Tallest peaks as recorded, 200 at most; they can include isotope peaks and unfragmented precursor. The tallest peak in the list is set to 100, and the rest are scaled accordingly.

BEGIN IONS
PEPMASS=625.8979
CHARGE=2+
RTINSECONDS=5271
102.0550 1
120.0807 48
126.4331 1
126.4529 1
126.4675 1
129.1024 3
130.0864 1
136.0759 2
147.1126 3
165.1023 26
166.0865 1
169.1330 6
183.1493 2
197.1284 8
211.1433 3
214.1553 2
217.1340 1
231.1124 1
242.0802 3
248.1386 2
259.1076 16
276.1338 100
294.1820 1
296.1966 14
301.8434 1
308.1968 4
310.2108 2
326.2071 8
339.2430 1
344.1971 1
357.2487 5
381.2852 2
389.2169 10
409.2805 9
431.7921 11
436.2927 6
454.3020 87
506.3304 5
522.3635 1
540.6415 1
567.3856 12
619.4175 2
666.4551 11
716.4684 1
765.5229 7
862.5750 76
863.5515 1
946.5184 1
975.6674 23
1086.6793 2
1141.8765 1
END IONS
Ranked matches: {"FQLPVVLPPLK": "confident"}
Modifications: none; Chemical formula: C63H103N13O13; Mass error: +1.1 ppm; Explained intensity: 88%; Protein's organism: Sordaria macrospora; Termini: one end was not made by the enzyme
What each peak is: b2 (276.1338), y4 (454.3020), y8 (862.5750), immonium F (120.0807), y9 (975.6674), b2-NH3 (259.1076), int PVV (296.1966), y5 (567.3856), y6 (666.4551), y8++ (431.7921), b3 (389.2169), int LPVV (409.2805), int PV (197.1284), y7 (765.5229), int PV-CO (169.1330), y4-H2O (436.2927), y3 (357.2487), int PVVLP (506.3304), int LPP (308.1968), y1 (147.1126), y1-H2O (129.1024), int LP (211.1433), int LP-CO (183.1493), a2 (248.1386), int LPV (310.2108), b10-H2O (1086.6793), y1-NH3 (130.0864)

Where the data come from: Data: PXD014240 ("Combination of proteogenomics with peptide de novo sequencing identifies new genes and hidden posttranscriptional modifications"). The sample was taken from Sordaria macrospora. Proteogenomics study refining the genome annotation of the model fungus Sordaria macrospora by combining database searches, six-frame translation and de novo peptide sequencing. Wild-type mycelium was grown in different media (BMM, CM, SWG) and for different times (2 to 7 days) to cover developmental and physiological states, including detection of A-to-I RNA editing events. The sample: strain: R19027 (wild type); genotype: wild type; genome: PRJNA391581; material: mycelium; time: 7 days; medium: BMM liquid medium; method: trypsin digestion, pH 8. Enzyme used for proteolysis: trypsin.